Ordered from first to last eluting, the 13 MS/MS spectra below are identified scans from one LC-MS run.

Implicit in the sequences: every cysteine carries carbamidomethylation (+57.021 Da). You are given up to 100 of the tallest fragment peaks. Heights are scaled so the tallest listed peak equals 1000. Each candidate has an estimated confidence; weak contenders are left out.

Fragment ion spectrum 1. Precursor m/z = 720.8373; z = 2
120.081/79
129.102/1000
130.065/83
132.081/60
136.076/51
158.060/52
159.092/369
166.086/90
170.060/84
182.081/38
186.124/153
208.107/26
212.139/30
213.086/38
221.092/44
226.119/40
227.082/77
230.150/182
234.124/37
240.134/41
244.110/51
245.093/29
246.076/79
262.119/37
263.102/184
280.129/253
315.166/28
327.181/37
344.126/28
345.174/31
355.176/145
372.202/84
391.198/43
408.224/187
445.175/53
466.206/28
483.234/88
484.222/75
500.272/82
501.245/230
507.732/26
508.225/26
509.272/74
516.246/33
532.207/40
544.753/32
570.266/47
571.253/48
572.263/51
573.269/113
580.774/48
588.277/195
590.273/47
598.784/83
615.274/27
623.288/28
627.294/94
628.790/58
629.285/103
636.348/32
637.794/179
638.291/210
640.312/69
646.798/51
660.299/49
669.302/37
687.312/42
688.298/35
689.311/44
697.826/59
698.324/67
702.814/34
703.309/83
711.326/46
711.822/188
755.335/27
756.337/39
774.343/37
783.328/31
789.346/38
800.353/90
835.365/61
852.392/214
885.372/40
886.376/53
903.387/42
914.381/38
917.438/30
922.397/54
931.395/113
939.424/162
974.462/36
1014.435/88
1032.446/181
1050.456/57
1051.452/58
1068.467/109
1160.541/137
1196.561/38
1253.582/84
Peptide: WGKESPDMTKNF via the M+1 peak (confidence 99%)
Fragment assignments:
120.081: F immonium
159.092: W immonium
166.086: y1
186.124: int. GK
212.139: int. TK-18
213.086: int. PD
230.150: int. TK
244.110: b2
262.119: y2-18
263.102: y2-17
280.129: y2
315.166: int. GKE
344.126: int. PDM
345.174: int. KES
355.176: b3-17
372.202: b3
391.198: y3-17
408.224: y3
445.175: int. PDMT
466.206: b8^2
483.234: b4-18
484.222: b4-17
501.245: b4
509.272: y4
570.266: b5-18
571.253: b5-17
572.263: b10-17^2
573.269: int. PDMTK
580.774: b10^2
588.277: b5
590.273: y10-17^2
598.784: y10^2
623.288: y5-17
627.294: y11^2
628.790: b11-18^2
629.285: b11-17^2
637.794: b11^2
638.291: b11^2 iso1
640.312: y5
687.312: int. PDMTKN
711.326: p-18^2
711.822: p-17^2
755.335: y6
756.337: y6 iso1
783.328: b7-17
800.353: b7
835.365: y7-17
852.392: y7
922.397: y8-17
931.395: b8
939.424: y8
1014.435: b9-18
1032.446: b9
1050.456: y9-18
1051.452: y9-18 iso1
1068.467: y9
1160.541: b10
1196.561: y10
1253.582: y11

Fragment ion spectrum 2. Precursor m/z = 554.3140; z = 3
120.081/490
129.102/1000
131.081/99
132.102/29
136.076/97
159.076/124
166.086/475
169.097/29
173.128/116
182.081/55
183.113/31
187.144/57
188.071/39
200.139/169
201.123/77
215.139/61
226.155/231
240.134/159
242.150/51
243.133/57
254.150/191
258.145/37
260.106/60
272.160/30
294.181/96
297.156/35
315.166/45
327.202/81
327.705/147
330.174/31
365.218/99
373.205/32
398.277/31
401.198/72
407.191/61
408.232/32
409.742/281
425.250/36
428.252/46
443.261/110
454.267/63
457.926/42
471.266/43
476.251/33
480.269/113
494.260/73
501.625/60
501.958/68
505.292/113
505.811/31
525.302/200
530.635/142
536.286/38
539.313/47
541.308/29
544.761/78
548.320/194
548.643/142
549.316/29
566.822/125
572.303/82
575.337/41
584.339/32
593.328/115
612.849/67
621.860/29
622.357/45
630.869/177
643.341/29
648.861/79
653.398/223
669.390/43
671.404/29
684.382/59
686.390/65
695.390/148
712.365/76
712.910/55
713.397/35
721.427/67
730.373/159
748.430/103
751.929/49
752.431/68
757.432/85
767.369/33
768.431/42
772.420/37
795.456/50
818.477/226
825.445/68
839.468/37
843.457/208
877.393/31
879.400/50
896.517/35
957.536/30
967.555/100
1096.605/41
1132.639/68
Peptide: ASIEKGGSLPKVEAKF (confidence 99%)
Fragment assignments:
120.081: F immonium
131.081: a2
159.076: b2
166.086: y1
173.128: int. SI-28
183.113: y3^2
200.139: int. AK
201.123: int. SI
215.139: int. IE-28
226.155: int. PK
240.134: int. EK-18
243.133: int. IE
254.150: b3-18
258.145: int. EK
272.160: b3
294.181: y2
297.156: int. EKG-18
315.166: int. EKG
365.218: y3
409.742: y7^2
428.252: int. IEKG
454.267: int. PKVE
476.251: y4-18
494.260: y4
501.625: y14^3
501.958: y14^3 iso1
525.302: int. PKVEA
530.635: y15^3
548.643: p-17^3
566.822: y11^2
575.337: b12-18^2
584.339: b12^2
593.328: y5
621.860: y12-18^2
622.357: y12-17^2
630.869: y12^2
643.341: b7
648.861: b13^2
653.398: int. PKVEAK
684.382: b14^2
686.390: y13-18^2
695.390: y13^2
712.365: b8-18
721.427: y6
730.373: b8
748.430: b15^2
751.929: y14^2
752.431: y14^2 iso1
818.477: y7
825.445: b9-18
843.457: b9
1132.639: y11

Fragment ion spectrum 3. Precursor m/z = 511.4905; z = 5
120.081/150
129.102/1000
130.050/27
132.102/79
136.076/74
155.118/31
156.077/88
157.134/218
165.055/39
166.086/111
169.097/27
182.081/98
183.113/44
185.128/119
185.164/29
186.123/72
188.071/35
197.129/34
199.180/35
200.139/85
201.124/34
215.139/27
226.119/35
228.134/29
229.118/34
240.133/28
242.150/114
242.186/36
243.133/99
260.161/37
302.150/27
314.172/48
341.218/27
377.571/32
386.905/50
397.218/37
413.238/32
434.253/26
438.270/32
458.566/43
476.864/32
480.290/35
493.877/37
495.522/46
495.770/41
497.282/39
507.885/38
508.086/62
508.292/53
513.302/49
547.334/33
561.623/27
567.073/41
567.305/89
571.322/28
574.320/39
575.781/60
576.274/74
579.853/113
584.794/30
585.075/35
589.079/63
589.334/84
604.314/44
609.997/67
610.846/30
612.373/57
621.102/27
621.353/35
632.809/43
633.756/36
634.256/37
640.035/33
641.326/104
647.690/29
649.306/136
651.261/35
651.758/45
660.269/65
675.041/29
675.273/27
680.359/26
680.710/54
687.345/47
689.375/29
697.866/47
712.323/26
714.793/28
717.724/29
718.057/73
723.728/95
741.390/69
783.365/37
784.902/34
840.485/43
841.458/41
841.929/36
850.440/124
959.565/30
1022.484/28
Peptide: AKALEVIKPAHILQEKEEQHQL via the M+1 peak (confidence 99%)
Fragment assignments:
132.102: y1
183.113: b2-17
200.139: b2
242.150: y2-18
243.133: y2-17
260.161: y2
314.172: int. ALE
341.218: b10^3
386.905: b11^3
397.218: y3
413.238: int. ALEV
434.253: int. KPAH
507.885: p-17^5
508.086: p-17^5 iso1
513.302: b5
575.781: y9-18^2
576.274: y9-17^2
579.853: b11^2
609.997: y15^3
612.373: b6
632.809: y10-17^2
641.326: y10^2
647.690: y16^3
680.710: y17^3
697.866: y11^2
723.728: y18^3
783.365: y6
841.929: y14-17^2
850.440: y14^2
1022.484: y8-18

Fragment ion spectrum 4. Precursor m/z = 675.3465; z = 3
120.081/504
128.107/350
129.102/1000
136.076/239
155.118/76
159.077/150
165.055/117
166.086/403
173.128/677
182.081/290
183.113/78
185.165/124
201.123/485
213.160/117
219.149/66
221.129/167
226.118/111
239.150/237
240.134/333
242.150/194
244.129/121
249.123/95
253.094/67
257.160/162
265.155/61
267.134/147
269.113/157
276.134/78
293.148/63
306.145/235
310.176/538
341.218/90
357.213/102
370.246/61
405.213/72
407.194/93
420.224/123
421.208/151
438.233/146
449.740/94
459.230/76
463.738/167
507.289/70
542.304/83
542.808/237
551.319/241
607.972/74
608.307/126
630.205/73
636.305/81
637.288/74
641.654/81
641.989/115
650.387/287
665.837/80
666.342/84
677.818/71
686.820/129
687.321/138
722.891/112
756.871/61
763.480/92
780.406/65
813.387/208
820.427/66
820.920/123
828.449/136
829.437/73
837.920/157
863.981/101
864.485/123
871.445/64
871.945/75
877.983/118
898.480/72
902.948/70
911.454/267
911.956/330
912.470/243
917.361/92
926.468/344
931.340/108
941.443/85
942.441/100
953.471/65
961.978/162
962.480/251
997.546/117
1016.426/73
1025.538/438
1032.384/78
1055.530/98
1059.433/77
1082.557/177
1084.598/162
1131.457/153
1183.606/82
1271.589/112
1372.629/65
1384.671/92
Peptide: VTFDDHDSVDKIVIQKY via the M+2 peak (confidence 99%)
Fragment assignments:
120.081: F immonium
136.076: Y immonium
173.128: a2
182.081: y1
183.113: b2-18
201.123: b2
293.148: y2-17
310.176: y2
341.218: int. VIQ
357.213: int. DKI
370.246: int. IQK
420.224: y3-18
421.208: y3-17
438.233: y3
551.319: y4
607.972: y15^3
608.307: y15^3 iso1
641.654: y16^3
641.989: y16^3 iso1
650.387: y5
677.818: b12-18^2
686.820: b12^2
687.321: b12^2 iso1
722.891: y12^2
780.406: y13^2
837.920: y14^2
902.948: y15-17^2
911.454: y15^2
911.956: y15^2 iso1
912.470: b16-17^2
917.361: b8
953.471: y16-17^2
961.978: y16^2
962.480: y16^2 iso1
1016.426: b9
1131.457: b10
1372.629: b12

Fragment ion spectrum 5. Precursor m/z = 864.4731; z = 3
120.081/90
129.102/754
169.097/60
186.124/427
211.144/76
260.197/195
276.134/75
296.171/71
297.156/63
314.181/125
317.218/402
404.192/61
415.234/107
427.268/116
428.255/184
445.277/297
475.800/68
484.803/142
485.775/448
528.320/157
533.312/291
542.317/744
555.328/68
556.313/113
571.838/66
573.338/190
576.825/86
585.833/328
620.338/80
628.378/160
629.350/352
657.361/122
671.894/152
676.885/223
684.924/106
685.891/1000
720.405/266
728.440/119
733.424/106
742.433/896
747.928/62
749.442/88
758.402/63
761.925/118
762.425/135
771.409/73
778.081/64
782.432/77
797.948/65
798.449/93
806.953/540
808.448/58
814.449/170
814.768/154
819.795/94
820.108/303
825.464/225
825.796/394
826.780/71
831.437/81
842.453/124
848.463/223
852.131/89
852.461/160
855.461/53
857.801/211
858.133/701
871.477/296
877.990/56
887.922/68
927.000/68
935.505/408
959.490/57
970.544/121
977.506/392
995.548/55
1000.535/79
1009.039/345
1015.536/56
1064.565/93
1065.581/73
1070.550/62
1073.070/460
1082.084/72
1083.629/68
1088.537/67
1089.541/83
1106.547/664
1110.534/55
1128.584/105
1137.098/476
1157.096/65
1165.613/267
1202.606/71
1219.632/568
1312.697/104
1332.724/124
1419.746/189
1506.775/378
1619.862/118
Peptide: DERKKNAKISSLLEEQFQQGKL via the M+2 peak (confidence 99%)
Fragment assignments:
120.081: F immonium
186.124: int. GK
260.197: y2
276.134: int. QF
314.181: int. KNA
317.218: y3
404.192: int. QFQ
427.268: y4-18
445.277: y4
485.775: b8^2
533.312: b9-18^2
542.317: b9^2
556.313: y5-17
573.338: y5
576.825: b10-18^2
585.833: b10^2
620.338: b11-18^2
629.350: b11^2
676.885: b12-18^2
685.891: b12^2
720.405: y6
733.424: b13-18^2
742.433: b13^2
771.409: b6
797.948: b14-18^2
798.449: b14-18^2 iso1
806.953: b14^2
814.449: a7
825.464: y21^3
825.796: y21^3 iso1
831.437: y7-17
842.453: b7
848.463: y7
857.801: p-18^3
858.133: p-17^3
871.477: b15^2
927.000: b16-17^2
935.505: b16^2
959.490: y8-18
970.544: b8
977.506: y8
1000.535: b17-17^2
1009.039: b17^2
1064.565: b18-17^2
1073.070: b18^2
1083.629: b9
1088.537: y9-18
1089.541: y9-18 iso1
1106.547: y9
1128.584: b19-17^2
1137.098: b19^2
1157.096: b20-17^2
1165.613: b20^2
1202.606: y10-17
1219.632: y10
1332.724: y11
1419.746: y12
1506.775: y13
1619.862: y14

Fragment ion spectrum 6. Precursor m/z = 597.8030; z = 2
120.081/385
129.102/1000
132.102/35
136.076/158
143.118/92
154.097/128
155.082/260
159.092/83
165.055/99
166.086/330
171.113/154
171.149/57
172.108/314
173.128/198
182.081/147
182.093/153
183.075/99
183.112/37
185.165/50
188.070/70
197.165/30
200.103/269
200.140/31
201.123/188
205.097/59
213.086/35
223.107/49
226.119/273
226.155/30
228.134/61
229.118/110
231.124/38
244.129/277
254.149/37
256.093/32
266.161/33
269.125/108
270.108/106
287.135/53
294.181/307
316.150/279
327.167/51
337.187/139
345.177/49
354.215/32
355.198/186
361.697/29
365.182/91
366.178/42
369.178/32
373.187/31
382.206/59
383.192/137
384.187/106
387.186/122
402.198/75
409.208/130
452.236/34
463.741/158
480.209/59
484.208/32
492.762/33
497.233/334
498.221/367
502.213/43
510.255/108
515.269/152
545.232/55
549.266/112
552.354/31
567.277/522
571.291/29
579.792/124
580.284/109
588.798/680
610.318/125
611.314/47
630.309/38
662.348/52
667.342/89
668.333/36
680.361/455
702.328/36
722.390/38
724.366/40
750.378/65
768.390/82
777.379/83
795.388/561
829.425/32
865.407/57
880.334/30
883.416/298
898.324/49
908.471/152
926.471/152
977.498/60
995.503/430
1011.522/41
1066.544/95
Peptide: QASLDLGTDKF (confidence 99%)
Fragment assignments:
120.081: F immonium
143.118: int. LG-28
166.086: y1
171.113: int. LG
172.108: a2
173.128: int. SL-28
182.093: b2-18
183.075: b2-17
183.112: int. SL-18
200.103: b2
201.123: int. SL
229.118: int. LD
244.129: int. DK
269.125: b3-18
270.108: b3-17
287.135: b3
294.181: y2
316.150: int. SLD
327.167: int. TDK-18
345.177: int. TDK
382.206: b4-18
383.192: b4-17
387.186: int. ASLD
402.198: int. GTDK
409.208: y3
497.233: b5-18
498.221: b5-17
510.255: y4
515.269: b10^2
549.266: y5-18
567.277: y5
588.798: p-18^2
610.318: b6-18
662.348: y6-18
667.342: b7-18
680.361: y6
768.390: b8-18
777.379: y7-18
795.388: y7
883.416: b9-18
908.471: y8
977.498: y9-18
995.503: y9
1066.544: y10

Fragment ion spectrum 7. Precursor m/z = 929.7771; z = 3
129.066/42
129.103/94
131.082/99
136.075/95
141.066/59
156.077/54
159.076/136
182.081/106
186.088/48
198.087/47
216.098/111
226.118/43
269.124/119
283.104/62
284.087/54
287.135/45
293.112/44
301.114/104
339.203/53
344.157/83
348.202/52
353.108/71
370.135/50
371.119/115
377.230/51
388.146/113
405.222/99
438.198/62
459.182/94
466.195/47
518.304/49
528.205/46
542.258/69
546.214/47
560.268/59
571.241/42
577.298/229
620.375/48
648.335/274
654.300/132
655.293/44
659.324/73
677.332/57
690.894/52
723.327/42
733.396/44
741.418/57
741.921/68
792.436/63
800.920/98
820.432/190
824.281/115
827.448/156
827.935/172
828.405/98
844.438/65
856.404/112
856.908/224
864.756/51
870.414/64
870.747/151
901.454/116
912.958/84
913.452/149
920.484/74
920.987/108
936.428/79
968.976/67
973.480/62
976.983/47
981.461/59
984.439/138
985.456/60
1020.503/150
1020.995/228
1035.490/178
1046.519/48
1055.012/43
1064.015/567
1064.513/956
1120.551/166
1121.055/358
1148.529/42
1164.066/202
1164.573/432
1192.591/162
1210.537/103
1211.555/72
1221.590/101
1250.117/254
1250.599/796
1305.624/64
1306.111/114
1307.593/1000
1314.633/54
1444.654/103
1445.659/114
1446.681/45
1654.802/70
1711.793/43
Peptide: ASQGDSISSQLGPIHPPPRTSMTEEY via the M+2 peak (confidence 99%)
Fragment assignments:
131.082: a2
136.075: Y immonium
141.066: b2-18
159.076: b2
182.081: y1
269.124: b3-18
287.135: b3
293.112: y2-18
301.114: int. QGD
344.157: b4
348.202: int. PIH
388.146: int. SQGD
405.222: int. GPIH
459.182: b5
528.205: b6-18
546.214: b6
654.300: y11^2
828.405: b17-17^2
856.404: y15^2
856.908: y15^2 iso1
912.958: y16^2
913.452: y16^2 iso1
976.983: y17^2
1020.503: y18^2
1055.012: y19-18^2
1064.015: y19^2
1064.513: y19^2 iso1
1120.551: y20^2
1121.055: y20^2 iso1
1164.066: y21^2
1164.573: b23-18^2
1210.537: y10
1211.555: b13-17
1221.590: y22^2
1250.117: y23^2
1305.624: y24-17^2
1307.593: y11
1444.654: y12
1445.659: y12 iso1
1654.802: y14
1711.793: y15

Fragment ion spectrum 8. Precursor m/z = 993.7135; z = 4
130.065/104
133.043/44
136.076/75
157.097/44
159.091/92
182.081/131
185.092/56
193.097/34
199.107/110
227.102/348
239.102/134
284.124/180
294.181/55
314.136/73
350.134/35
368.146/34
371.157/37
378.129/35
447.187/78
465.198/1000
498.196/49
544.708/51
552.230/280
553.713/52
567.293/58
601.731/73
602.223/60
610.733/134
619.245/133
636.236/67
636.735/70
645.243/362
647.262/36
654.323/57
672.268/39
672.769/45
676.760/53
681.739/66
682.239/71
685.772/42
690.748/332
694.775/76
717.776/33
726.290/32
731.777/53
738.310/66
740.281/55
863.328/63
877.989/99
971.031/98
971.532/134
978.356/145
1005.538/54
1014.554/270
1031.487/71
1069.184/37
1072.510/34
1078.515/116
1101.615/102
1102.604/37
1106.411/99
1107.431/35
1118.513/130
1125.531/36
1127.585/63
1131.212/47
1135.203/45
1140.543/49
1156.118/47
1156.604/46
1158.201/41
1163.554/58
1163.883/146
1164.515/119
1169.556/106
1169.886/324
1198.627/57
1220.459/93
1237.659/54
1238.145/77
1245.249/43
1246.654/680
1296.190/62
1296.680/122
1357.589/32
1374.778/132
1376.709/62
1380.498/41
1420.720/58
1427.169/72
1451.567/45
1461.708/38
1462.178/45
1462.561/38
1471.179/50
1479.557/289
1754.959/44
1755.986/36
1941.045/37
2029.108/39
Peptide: N[Deamidated]GTGCRSEDQNCVPPLQERKVTPIDSPPVWSPEGY via the M+1 peak (confidence 90%)
Fragment assignments:
133.043: C(cam) immonium
136.076: Y immonium
157.097: int. SP-28
159.091: W immonium
182.081: y1
185.092: int. SP
199.107: int. TP
227.102: int. PE
239.102: y2
284.124: int. PEG
294.181: int. VPP
314.136: int. SPE
350.134: y3-18
368.146: y3
371.157: int. SPEG
447.187: y4-18
465.198: y4
544.708: b10-18^2
552.230: y5
553.713: b10^2
567.293: int. PPVWS
601.731: b11-18^2
602.223: b11-17^2
610.733: b11^2
647.262: b6
681.739: b12-18^2
682.239: b12-17^2
690.748: b12^2
731.777: b13-17^2
738.310: y6
740.281: b13^2
863.328: b8
978.356: b9
1031.487: y9
1078.515: b29^3
1106.411: b10
1118.513: y10
1140.543: b30^3
1164.515: b20^2
1169.556: b31^3
1169.886: b31^3 iso1
1220.459: b11
1238.145: y22-17^2
1246.654: y22^2
1296.190: y23^2
1296.680: y23^2 iso1
1380.498: b12
1427.169: b25^2
1451.567: a13
1462.178: b26-17^2
1479.557: b13

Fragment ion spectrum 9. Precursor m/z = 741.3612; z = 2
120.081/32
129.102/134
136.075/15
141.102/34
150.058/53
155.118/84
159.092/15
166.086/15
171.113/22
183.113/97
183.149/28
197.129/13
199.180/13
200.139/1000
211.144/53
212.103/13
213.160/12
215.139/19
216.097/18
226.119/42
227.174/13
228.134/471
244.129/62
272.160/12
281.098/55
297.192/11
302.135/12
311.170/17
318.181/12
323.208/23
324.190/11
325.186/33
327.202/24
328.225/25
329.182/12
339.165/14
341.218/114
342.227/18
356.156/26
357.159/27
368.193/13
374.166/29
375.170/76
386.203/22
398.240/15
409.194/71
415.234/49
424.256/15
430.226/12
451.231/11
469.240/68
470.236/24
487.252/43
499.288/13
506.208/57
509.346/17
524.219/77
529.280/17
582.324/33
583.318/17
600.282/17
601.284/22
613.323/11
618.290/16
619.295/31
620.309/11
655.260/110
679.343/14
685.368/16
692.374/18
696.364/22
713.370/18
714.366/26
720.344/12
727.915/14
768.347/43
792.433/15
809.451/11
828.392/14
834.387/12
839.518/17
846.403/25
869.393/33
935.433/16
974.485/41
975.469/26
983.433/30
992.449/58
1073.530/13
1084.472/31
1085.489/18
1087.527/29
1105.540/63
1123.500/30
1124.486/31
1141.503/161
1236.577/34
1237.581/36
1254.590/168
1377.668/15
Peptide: NILGTNTIMDKMM (confidence 99%)
Fragment assignments:
150.058: y1
171.113: int. LG
197.129: int. TI-18
199.180: int. IL-28
200.139: a2
215.139: int. TI
216.097: int. TN
227.174: int. IL
228.134: b2
244.129: int. DK
272.160: int. LGT
281.098: y2
311.170: int. NTI-18
323.208: b3-18
324.190: b3-17
329.182: int. NTI
341.218: b3
374.166: int. GTNT
375.170: int. MDK
386.203: int. LGTN
398.240: b4
409.194: y3
430.226: int. TNTI
499.288: b5
506.208: y4-18
524.219: y4
613.323: b6
655.260: y5
696.364: b7-18
768.347: y6
809.451: b8-18
869.393: y7
983.433: y8
1073.530: b10
1084.472: y9
1123.500: y10-18
1124.486: y10-17
1141.503: y10
1236.577: y11-18
1237.581: y11-18 iso1
1254.590: y11

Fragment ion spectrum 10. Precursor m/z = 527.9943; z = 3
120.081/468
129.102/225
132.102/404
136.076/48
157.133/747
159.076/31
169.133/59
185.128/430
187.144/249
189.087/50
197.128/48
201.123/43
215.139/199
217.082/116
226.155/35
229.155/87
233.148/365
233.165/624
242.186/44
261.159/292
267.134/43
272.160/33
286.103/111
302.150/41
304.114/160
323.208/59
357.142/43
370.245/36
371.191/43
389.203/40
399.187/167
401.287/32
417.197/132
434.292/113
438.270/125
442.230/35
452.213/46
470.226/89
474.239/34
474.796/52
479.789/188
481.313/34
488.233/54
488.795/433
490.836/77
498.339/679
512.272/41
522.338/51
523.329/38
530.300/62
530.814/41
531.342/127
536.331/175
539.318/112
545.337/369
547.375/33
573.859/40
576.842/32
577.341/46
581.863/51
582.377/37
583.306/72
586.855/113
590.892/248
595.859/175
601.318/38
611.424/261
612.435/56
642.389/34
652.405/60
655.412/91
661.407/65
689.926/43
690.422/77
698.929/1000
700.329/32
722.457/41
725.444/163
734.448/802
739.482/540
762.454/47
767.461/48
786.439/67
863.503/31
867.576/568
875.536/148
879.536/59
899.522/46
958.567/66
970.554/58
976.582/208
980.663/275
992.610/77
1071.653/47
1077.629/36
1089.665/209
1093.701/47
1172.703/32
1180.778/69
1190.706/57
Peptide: LASESLIKQIPRIL via the M+1 peak (confidence 90%)
Fragment assignments:
132.102: y1
157.133: a2
159.076: int. AS
185.128: b2
189.087: int. SE-28
201.123: int. SL
217.082: int. SE
242.186: int. IK
272.160: b3
286.103: int. SES-18
304.114: int. SES
370.245: y6^2
401.287: y3
417.197: int. SESL
434.292: y7^2
470.226: b5-18
481.313: y4-17
488.233: b5
490.836: y8^2
498.339: y4
547.375: y9^2
582.377: y10-17^2
583.306: b6-18
590.892: y10^2
601.318: b6
611.424: y5
655.412: y11^2
689.926: y12-18^2
690.422: y12-17^2
698.929: y12^2
722.457: y6-17
725.444: b13^2
734.448: y13^2
739.482: y6
867.576: y7
970.554: b9
980.663: y8
1180.778: y10

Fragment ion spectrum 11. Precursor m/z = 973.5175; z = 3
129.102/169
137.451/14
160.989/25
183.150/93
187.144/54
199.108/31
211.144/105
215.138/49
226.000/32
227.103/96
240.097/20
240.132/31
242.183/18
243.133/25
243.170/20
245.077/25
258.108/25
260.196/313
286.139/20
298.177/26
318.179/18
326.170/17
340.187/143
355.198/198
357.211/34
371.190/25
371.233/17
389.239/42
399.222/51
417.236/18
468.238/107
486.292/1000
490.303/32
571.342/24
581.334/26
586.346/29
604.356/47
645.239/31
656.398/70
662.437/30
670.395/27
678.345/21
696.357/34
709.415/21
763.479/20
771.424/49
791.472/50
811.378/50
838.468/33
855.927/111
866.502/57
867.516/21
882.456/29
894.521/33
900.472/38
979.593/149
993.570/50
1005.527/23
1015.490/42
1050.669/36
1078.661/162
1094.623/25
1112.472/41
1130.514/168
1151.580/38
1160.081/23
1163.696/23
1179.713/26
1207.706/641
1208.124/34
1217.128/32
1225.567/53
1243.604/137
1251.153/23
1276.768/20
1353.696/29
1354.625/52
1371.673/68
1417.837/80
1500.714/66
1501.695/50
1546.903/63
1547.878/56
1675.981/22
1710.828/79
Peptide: LTTTPRPVIVEPLEQLDDEDGLPEKL via the M+1 peak (confidence 99%)
Fragment assignments:
183.150: int. PL-28
187.144: a2
199.108: int. TP
211.144: int. PL
215.138: b2
227.103: int. EP
240.097: int. EQ-18
243.133: int. LE
243.170: y2-17
245.077: int. DE
258.108: int. EQ
260.196: y2
286.139: int. DGL
298.177: b3-18
326.170: int. VEP
340.187: int. EPL
355.198: int. PEK
371.190: int. LEQ
371.233: y3-18
389.239: y3
399.222: b4-18
417.236: b4
486.292: y4
490.303: b9^2
604.356: b11^2
656.398: y6
662.437: int. PRPVIV
670.395: b6
696.357: int. PLEQLD
709.415: b13^2
771.424: y7
855.927: y15^2
866.502: b8
882.456: y8-18
894.521: b16^2
900.472: y8
979.593: b9
1015.490: y9
1050.669: a10
1078.661: b10
1130.514: y10
1151.580: b21-17^2
1160.081: b21^2
1179.713: a11
1207.706: b11
1208.124: b22-17^2
1243.604: y11
1251.153: y22^2
1354.625: y12-17
1371.673: y12
1417.837: b13
1500.714: y13
1546.903: b14
1710.828: y15

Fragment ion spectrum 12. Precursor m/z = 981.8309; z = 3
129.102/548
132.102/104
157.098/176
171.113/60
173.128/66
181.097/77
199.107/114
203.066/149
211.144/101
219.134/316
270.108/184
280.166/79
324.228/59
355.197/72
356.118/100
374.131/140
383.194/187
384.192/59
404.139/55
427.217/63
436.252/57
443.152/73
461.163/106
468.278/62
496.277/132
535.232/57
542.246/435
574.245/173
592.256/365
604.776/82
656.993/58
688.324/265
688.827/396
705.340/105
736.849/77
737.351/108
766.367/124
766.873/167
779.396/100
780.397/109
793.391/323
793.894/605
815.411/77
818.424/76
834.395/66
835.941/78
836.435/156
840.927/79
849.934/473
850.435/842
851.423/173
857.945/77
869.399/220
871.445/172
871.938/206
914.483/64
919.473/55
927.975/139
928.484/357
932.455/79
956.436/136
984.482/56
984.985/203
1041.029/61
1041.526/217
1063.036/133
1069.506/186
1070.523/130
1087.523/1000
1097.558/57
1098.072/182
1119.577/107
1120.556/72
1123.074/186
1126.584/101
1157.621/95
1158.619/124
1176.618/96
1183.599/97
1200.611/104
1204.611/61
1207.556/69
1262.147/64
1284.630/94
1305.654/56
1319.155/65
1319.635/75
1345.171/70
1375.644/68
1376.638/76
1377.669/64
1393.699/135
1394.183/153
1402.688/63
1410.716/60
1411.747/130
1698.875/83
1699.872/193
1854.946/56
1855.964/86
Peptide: GVPTVEDPHRMGSPAPLLPGDLLGGGSDSI via the M+2 peak (confidence 90%)
Fragment assignments:
129.102: a2
132.102: y1
157.098: b2
219.134: y2
270.108: int. PGD
324.228: int. PLL
355.197: b4
383.194: int. LPGD
427.217: int. PTVE
436.252: b5-18
496.277: int. PGDLL
535.232: y6
542.246: int. PTVED
574.245: y7-18
592.256: y7
705.340: y8
766.367: b15^2
766.873: b15^2 iso1
818.424: y9
871.445: b17^2
919.473: b18-17^2
927.975: b18^2
928.484: b18^2 iso1
932.455: b9
1069.506: y12-18
1070.523: b10-18
1087.523: y12
1200.611: y13
1854.946: b18
1855.964: b18 iso1

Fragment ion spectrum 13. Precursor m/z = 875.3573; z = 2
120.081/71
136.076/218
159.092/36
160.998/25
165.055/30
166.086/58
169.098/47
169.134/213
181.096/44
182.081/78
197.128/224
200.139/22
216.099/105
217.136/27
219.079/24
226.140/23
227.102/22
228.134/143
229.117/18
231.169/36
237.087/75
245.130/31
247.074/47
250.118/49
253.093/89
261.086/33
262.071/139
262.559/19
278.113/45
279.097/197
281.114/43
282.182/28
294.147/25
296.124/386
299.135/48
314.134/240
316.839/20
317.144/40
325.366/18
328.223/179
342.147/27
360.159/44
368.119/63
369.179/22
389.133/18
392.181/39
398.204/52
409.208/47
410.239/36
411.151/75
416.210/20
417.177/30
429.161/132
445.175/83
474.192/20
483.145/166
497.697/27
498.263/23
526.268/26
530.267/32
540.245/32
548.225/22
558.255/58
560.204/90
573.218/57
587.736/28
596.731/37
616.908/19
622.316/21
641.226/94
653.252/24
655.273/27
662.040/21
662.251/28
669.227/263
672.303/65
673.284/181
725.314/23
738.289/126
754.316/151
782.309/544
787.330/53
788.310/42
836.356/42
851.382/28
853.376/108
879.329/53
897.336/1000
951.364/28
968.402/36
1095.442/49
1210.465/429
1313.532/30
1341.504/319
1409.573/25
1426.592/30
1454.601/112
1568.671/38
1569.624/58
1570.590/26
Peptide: HDDDWIDPTDMLNY (confidence 99%)
Fragment assignments:
136.076: Y immonium
159.092: W immonium
182.081: y1
200.139: int. LN-28
217.136: int. ML-28
219.079: int. DM-28
228.134: int. LN
229.117: int. ID
245.130: int. ML
247.074: int. DM
253.093: b2
278.113: y2-18
279.097: y2-17
296.124: y2
314.134: int. DPT
360.159: int. DML
368.119: b3
392.181: y3-17
409.208: y3
429.161: int. DPTD
445.175: int. PTDM
483.145: b4
497.697: b8^2
540.245: y4
548.225: b9^2
558.255: int. PTDML
596.731: b10-18^2
655.273: y5
662.251: b11-18^2
669.227: b5
672.303: int. PTDMLN
754.316: a6
782.309: b6
836.356: y7-17
853.376: y7
879.329: b7-18
897.336: b7
968.402: y8
1095.442: b9
1210.465: b10
1341.504: b11
1426.592: a12
1454.601: b12

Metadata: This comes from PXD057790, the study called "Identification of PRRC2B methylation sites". Derived from Homo sapiens. The study asks whether arginines in the RG-rich regions of the human RNA-binding protein PRRC2B are methylated. HA-tagged PRRC2B was immunoprecipitated from transfected HEK 293T cells, digested with chymotrypsin and analysed by LC-MS/MS to map methylated arginines. Conditions of this sample: strain: HEK 293T; extract: chymotrypsin digest. Enzyme: chymotrypsin. The peptide ions were fragmented by HCD; the mass spectrometer was Q Exactive.